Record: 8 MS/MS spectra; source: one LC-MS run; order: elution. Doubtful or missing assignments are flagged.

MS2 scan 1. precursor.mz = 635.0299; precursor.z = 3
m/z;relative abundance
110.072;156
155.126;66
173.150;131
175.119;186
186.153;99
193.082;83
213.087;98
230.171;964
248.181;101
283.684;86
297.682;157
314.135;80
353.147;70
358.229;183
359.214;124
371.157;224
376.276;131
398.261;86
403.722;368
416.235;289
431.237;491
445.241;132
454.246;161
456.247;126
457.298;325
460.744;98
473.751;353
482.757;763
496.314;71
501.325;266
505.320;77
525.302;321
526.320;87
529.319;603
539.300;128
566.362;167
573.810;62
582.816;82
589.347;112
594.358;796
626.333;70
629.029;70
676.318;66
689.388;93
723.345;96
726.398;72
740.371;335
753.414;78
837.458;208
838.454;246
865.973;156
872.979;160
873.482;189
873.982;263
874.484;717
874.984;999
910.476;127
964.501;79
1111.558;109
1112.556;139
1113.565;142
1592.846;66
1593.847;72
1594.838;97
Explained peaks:
mz,ion
230.171,whole tag
376.276,y1
398.261,b2
496.314,y4++
505.320,y2
526.320,b3
589.347,y6++
629.029,prec-H2O+++
689.388,y8++
726.398,b5
753.414,y9++
Best candidate: [TMT6plex]-PAQAEGEK[TMT6plex]EEK[TMT6plex], 80%
Observed mass: 1902.068 Da

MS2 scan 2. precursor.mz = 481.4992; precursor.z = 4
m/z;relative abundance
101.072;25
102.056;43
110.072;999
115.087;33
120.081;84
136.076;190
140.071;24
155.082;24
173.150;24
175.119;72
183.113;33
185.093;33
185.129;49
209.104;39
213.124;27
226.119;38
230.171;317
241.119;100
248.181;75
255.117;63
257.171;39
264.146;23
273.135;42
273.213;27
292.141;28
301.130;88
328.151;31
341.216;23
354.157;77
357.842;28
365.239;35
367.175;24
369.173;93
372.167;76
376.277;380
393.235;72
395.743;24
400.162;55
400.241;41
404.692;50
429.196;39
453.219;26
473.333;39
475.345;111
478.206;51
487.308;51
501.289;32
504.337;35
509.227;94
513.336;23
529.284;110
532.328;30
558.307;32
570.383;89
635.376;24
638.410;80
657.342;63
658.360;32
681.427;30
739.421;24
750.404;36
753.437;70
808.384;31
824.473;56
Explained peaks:
mz,ion
110.072,imm. H
136.076,imm. Y
155.082,internal PG
209.104,internal AH
226.119,internal APG
230.171,whole tag
255.117,b4++
273.135,a2
292.141,internal PGH
301.130,b2
354.157,b3-H2O
367.175,b10+++
369.173,b6++
372.167,b3
376.277,y1
404.692,b7++
429.196,b12+++
453.219,b8++
475.345,y2
478.206,internal PGHAD
509.227,b4
558.307,y8++
638.410,y3
753.437,y4
824.473,y5
Best candidate: HYAHIDAPGHADYVK[TMT6plex], 99%
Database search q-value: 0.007; Observed mass: 1921.968 Da

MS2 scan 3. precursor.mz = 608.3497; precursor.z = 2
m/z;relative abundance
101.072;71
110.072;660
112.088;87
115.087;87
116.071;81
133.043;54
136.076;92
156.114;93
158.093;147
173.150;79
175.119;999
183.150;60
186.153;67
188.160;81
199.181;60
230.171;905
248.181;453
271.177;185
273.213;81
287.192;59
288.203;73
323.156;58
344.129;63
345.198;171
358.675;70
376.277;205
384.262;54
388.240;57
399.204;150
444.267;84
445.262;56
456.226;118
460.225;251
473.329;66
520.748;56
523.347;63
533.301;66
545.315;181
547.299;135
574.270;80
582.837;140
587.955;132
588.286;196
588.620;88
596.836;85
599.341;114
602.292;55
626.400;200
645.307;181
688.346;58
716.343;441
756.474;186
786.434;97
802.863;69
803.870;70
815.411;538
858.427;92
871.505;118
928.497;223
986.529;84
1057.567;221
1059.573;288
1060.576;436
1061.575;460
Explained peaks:
mz,ion
112.088,imm. R-NH3
158.093,y1-NH3
175.119,y1
230.171,whole tag
271.177,y2-NH3
288.203,y2
345.198,b1
384.262,y3-NH3
460.225,b2
574.270,b3
599.341,prec-H2O++
645.307,b4
688.346,a5
716.343,b5
756.474,y7
815.411,b6
871.505,y8
928.497,b7
Best candidate: [TMT6plex]-DDNAAVIIR, 99%
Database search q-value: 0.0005; Observed mass: 1214.685 Da

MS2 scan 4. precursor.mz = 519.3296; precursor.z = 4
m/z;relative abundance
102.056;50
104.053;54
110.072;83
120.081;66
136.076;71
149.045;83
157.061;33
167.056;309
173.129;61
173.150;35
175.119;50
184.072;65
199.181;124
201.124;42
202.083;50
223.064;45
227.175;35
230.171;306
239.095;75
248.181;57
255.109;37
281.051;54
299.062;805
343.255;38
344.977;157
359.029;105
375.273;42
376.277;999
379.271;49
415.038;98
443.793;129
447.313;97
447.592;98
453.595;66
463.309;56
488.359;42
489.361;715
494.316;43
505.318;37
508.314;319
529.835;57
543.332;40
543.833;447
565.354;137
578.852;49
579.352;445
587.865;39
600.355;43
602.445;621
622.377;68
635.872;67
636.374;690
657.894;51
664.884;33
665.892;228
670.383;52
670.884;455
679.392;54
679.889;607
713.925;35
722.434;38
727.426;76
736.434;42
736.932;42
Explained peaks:
mz,ion
102.056,imm. E
173.129,internal SI-CO
184.072,internal NS-H2O
199.181,internal IL-CO
201.124,internal SI
202.083,internal NS
227.175,internal IL
230.171,whole tag
376.277,y1
379.271,b3++
443.793,b4++
489.361,y2
508.314,b5++
543.833,b6++
579.352,b7++
602.445,y3
636.374,b8++
670.884,b9-H2O++
679.889,b9++
727.426,b10-H2O++
736.434,b10++
736.932,b10++ 13C
Best candidate: [TMT6plex]-GIK[TMT6plex]EEAANSILIK[TMT6plex] as its M+1 isotope, 99%
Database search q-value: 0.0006; Observed mass: 2073.289 Da (M+1 peak)

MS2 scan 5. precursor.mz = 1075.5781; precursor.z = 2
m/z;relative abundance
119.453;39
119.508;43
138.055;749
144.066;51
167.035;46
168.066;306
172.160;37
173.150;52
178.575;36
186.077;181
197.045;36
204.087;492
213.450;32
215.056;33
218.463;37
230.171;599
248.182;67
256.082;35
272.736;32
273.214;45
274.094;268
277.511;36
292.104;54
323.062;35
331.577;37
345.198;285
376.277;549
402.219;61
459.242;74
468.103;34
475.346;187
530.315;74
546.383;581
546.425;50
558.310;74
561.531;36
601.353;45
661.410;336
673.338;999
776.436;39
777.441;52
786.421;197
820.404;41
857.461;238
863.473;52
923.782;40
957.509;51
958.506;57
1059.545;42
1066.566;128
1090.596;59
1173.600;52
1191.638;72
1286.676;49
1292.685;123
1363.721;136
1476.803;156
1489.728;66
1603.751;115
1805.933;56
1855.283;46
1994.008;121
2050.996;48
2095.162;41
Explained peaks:
mz,ion
230.171,whole tag
345.198,b1
376.277,y1
402.219,b2
459.242,b3
475.346,y2
530.315,a4
546.383,y3
558.310,b4
661.410,y4
673.338,b5
776.436,y5
777.441,y5 13C
786.421,b6
857.461,b7
863.473,y6
958.506,b8
1059.545,b9
1066.566,prec-NH3++
1090.596,y8
1173.600,b10
1191.638,y9
1286.676,b11
1292.685,y10
1363.721,y11
1476.803,y12
Best candidate: [TMT6plex]-DGGVDIATTNLSDDAVK[TMT6plex] as its M+1 isotope, 99%
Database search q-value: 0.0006; Observed mass: 2149.142 Da (M+1 peak)

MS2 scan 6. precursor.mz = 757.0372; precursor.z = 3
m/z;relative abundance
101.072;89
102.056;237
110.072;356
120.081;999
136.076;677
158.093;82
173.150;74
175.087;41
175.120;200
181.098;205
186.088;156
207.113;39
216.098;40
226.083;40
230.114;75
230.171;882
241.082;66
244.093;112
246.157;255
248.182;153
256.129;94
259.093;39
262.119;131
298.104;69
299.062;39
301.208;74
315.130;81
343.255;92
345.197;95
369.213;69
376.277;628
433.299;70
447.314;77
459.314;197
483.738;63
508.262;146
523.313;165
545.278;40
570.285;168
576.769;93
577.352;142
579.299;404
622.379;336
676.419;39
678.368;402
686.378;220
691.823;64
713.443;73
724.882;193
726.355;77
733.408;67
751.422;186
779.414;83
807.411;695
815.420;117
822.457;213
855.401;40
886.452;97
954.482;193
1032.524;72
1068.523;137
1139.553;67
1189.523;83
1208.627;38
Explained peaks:
mz,ion
102.056,imm. E
120.081,imm. F
136.076,imm. Y
158.093,internal NA-CO
186.088,internal NA
216.098,internal NE-CO
226.083,internal NE-H2O
230.171,whole tag
244.093,internal NE
262.119,internal FN
315.130,internal ANE
345.197,b1
376.277,y1
459.314,y2-CH4SO
508.262,b2
523.313,y2
579.299,b3
622.379,y3-CH4SO
678.368,b4
686.378,y3
751.422,y4-CH4SO
779.414,a5
807.411,b5
815.420,y4
822.457,y5-CH4SO
886.452,y5
954.482,b6
1068.523,b7
1139.553,b8
Best candidate: [TMT6plex]-DYAVEFNANEAEYM[Oxidation]K[TMT6plex] as its M+1 isotope, 99%
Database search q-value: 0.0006; Observed mass: 2268.090 Da (M+1 peak)

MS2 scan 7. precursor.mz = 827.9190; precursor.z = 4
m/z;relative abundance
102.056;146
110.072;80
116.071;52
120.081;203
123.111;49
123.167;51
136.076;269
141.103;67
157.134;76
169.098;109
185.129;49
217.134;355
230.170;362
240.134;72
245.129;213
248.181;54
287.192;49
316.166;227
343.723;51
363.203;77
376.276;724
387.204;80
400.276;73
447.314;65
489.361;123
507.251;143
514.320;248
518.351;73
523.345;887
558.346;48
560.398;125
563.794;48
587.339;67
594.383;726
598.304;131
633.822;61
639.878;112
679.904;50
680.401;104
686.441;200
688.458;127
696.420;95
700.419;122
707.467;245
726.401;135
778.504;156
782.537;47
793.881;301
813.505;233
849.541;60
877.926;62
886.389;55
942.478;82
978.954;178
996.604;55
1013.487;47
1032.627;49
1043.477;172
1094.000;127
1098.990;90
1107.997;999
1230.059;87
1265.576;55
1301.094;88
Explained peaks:
mz,ion
102.056,imm. E
120.081,imm. F
141.103,internal PA-CO
157.134,internal AL-CO
169.098,internal PA
185.129,internal AL
217.134,internal PF-CO
230.170,whole tag
245.129,internal PF
287.192,b1
316.166,internal PFA
376.276,y1
387.204,internal PFAA
400.276,b2
514.320,b3
523.345,y2
594.383,y3
707.467,y4
726.401,b5
778.504,y5
793.881,b12++
849.541,y6
877.926,b14++
942.478,b7
978.954,b16++
996.604,y7
1043.477,b17++
1098.990,b18-H2O++
1107.997,b18++
1230.059,b20++
1265.576,b21++
1301.094,b22++
Best candidate: [TMT6plex]-GINPDTDEEETRPASDEEPFAALAFK[TMT6plex] as its M+1 isotope, 99%
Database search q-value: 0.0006; Observed mass: 3307.647 Da (M+1 peak)

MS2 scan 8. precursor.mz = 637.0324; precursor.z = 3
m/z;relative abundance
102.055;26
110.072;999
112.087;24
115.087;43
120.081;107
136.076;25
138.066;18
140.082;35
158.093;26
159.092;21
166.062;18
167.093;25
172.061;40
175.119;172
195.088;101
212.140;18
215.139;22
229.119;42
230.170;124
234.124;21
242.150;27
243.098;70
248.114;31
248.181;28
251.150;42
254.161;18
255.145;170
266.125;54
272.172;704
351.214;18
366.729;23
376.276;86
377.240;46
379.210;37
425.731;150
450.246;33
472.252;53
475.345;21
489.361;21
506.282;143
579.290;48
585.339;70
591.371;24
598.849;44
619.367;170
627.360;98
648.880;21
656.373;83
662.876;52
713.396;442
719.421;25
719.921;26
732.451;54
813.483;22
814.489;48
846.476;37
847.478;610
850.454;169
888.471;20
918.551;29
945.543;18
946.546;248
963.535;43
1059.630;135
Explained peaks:
mz,ion
102.055,imm. E
110.072,imm. H
112.087,imm. R-NH3
120.081,imm. F
158.093,y1-NH3
167.093,internal HG-CO
175.119,y1
195.088,internal HG
229.119,internal LD
230.170,whole tag
242.150,internal GAI
251.150,internal LH
254.161,y2-H2O
255.145,y2-NH3
266.125,internal HGA
272.172,y2
377.240,b1
379.210,internal LHGA
425.731,y8++
472.252,y4
506.282,b2
585.339,y5
591.371,a3
598.849,b8++
619.367,b3
627.360,b9++
656.373,y6
662.876,b10++
713.396,y7
719.421,b11++
719.921,b11++ 13C
732.451,b4
847.478,b5
850.454,y8
918.551,a6
946.546,b6
963.535,y9
1059.630,b7
Best candidate: [TMT6plex]-FEILDVLHGAIAEPR, 99%
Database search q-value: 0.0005; Observed mass: 1908.075 Da

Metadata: Digestion protease: trypsin. MS/MS on Q Exactive, fragmentation by HCD.